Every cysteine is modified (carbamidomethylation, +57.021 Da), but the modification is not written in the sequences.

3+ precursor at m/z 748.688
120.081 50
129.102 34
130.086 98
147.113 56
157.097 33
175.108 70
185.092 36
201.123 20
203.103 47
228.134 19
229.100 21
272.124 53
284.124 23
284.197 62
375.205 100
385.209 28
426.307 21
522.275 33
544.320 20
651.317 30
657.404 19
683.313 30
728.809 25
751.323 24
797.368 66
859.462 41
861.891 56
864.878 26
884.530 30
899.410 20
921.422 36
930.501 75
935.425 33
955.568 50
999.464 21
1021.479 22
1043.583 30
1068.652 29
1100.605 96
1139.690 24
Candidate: TTSLILDTPQAADLDEFPMK and a calcium ion in place of two protons (+37.947 Da), position not fixed by the fragments
Probability: 0.40
Annotation: y1 at 147.113, y3 at 375.205, y4 at 522.275, y5 at 651.317, y15 2+ at 864.878, y16 2+ at 921.422, y18 2+ at 1021.479, b2 at 203.103, y1-H2O at 129.102, y1-NH3 at 130.086, b2-H2O at 185.092, b3-H2O at 272.124, b4-H2O at 385.209, a2 at 175.108, int(SL) at 201.123, int(PM) at 229.100, imm(F) at 120.081

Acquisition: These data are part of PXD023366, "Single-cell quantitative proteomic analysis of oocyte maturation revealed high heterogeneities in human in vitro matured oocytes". Organism: Homo sapiens. Experimental condition: material: oocyte (single cell); time: germinal vesicle stage; treatment: none (immature). Proteins were digested with trypsin. Which instrument and fragmentation? Q Exactive HF and HCD.